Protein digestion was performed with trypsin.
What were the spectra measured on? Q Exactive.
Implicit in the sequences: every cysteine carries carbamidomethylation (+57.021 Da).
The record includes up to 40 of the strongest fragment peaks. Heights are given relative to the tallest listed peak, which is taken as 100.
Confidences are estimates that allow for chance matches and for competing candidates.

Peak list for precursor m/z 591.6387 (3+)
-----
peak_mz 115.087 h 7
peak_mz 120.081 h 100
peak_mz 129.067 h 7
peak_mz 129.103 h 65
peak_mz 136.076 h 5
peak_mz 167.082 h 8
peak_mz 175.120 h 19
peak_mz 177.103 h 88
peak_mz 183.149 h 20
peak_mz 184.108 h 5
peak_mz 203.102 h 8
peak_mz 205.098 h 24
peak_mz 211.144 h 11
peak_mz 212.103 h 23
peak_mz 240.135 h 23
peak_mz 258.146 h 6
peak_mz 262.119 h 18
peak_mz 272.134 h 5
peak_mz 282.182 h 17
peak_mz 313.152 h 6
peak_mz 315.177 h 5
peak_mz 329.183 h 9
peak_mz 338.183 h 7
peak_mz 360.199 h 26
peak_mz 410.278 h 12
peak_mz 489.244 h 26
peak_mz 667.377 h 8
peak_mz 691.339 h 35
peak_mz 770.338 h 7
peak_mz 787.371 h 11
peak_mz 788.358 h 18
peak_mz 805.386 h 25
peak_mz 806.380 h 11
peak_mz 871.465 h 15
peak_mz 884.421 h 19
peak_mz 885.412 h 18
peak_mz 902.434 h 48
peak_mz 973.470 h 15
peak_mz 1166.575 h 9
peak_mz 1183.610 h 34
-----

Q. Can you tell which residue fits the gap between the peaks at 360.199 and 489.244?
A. Here the gap is 129.045, a match for glutamate (E) with its residue mass of 129.043.

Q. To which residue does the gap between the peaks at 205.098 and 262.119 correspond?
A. The gap equals 57.021 and corresponds to glycine (G), which has a residue mass of 57.021.

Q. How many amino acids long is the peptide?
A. Peptide length = 17 residues.

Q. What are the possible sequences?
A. GFGAEKPIAPNTTEANR
Probability: 99%
Competing matches: n/a

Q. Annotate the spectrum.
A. {"Imm-F": 120.081, "a2+": 177.103, "y8+": 902.434, "y6+": 691.339, "b12+": 1183.610, "y3+": 360.199, "y4+": 489.244, "y7+": 805.386, "b2+": 205.098, "internal EK-H2O": 240.135, "internal PN": 212.103, "internal PI-CO": 183.149, "y1+": 175.120, "y8-H2O+": 884.421, "y8-NH3+": 885.412, "b3+": 262.119, "y7-NH3+": 788.358, "internal PIA": 282.182, "y9+": 973.470, "b9+": 871.465, "internal KPIA": 410.278, "internal PI": 211.144, "y7-H2O+": 787.371, "b12-NH3+": 1166.575, "internal AEK": 329.183, "internal TT": 203.102, "internal GA": 129.067, "internal EK": 258.146, "internal PNT": 313.152, "internal PN-CO": 184.108, "y2-NH3+": 272.134}

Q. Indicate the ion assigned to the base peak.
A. The ion observed at m/z 120.081 is Imm-F. It represents the immonium ion of phenylalanine.